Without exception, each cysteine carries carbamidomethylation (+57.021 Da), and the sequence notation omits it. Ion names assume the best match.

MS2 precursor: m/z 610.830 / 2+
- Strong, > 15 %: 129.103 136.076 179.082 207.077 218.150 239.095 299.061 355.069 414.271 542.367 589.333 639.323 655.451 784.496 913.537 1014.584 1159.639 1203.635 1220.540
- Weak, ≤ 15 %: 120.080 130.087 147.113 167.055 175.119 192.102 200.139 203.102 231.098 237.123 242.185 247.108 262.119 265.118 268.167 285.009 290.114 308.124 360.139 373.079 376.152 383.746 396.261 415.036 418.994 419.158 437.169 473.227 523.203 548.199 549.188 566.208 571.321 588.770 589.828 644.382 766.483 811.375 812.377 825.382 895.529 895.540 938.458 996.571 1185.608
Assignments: 147.113 [y_1+ +K], 218.150 [y_2+ +A], 414.271 [y_4+ +PV], 542.367 [y_5+ +K], 655.451 [y_6+ +L], 784.496 [y_7+ +E], 913.537 [y_8+ +E], 1014.584 [y_9+ +T], 207.077 [b_1+ +(carb)-Y], 308.124 [b_2+ +T], 437.169 [b_3+ +E], 566.208 [b_4+ +E], 129.103 [y_1-H2O+], 130.087 [y_1-NH3+], 200.139 [y_2-H2O+], 396.261 [y_4-H2O+], 766.483 [y_7-H2O+], 383.746 [y_7-H2O++], 895.529 [y_8-H2O+], 996.571 [y_9-H2O+], 290.114 [b_2-H2O+], 419.158 [b_3-H2O+], 548.199 [b_4-H2O+], 179.082 [a_1+], 203.102 [int. TE-CO], 231.098 [int. TE], 242.185 [int. LK], 268.167 [int. PVA], 360.139 [int. TEE], 473.227 [int. TEEL], 136.076 [imm(Y)]
Leading candidate: (carb)-YTEELKPVAK (likely)
Observed mass: 1219.645 Da

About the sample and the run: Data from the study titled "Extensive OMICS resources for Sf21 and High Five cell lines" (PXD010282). The study covers Spodoptera frugiperda and Trichoplusia ni. Sample conditions: strain: High Five; material: cells; extract: tryptic peptides, high pH reversed-phase prefractionated; method: MaxQuant Andromeda peak list, HCD FTMS. Digestion: trypsin. Fragment m/z values are singly charged equivalents where a charge could be assigned, and as recorded otherwise.